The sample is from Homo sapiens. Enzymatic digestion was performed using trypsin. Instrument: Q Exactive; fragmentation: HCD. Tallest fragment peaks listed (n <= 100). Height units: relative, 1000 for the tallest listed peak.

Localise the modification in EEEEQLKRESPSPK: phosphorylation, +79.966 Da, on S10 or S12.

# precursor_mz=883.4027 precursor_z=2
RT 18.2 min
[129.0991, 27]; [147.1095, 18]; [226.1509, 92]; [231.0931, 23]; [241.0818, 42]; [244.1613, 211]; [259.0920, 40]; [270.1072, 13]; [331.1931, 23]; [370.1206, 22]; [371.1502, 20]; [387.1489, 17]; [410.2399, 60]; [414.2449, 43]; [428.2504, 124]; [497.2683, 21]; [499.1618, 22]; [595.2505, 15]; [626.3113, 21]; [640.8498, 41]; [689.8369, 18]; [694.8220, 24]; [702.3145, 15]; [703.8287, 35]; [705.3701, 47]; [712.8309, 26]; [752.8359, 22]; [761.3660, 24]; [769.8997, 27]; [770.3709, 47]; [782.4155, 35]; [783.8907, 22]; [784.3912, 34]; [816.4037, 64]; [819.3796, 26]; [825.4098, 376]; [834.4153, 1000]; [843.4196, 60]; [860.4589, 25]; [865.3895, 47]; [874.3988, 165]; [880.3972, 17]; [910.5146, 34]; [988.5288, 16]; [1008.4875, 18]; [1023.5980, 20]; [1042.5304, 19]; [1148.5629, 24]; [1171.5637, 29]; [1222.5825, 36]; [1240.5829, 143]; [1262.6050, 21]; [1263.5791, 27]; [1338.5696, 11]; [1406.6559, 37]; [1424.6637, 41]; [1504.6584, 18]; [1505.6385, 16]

Evidence: y3 at 331.1931, y4 at 428.2504 and b10 at 1338.5696. Fits S10. Does not fit S12. The residue carrying it is S10: EEEEQLKRES(+79.97)PSPK.

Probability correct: 99%
Peak identities: 231.0931 = a2, 241.0818 = b2-H2O, 244.1613 = y2, 259.0920 = b2, 331.1931 = y3, 370.1206 = b3-H2O, 387.1489 = internal EEQ, 410.2399 = y4-H2O, 414.2449 = internal KRE, 428.2504 = y4, 497.2683 = y5-H3PO4, 499.1618 = b4-H2O, 595.2505 = y5, 626.3113 = y6-H3PO4, 640.8498 = y11-H3PO4^2+, 689.8369 = y11^2+, 705.3701 = y12-H3PO4^2+, 712.8309 = b12-H3PO4^2+, 761.3660 = b13-H3PO4^2+, 769.8997 = y13-H3PO4^2+, 782.4155 = y7-H3PO4, 834.4153 = precursor-H3PO4^2+, 874.3988 = precursor-H2O^2+, 880.3972 = y7, 910.5146 = y8-H3PO4, 1008.4875 = y8, 1023.5980 = y9-H3PO4, 1042.5304 = b8, 1171.5637 = b9, 1240.5829 = b10-H3PO4, 1338.5696 = b10, 1424.6637 = b12-H3PO4, 1504.6584 = b12-H2O, 1505.6385 = b12-NH3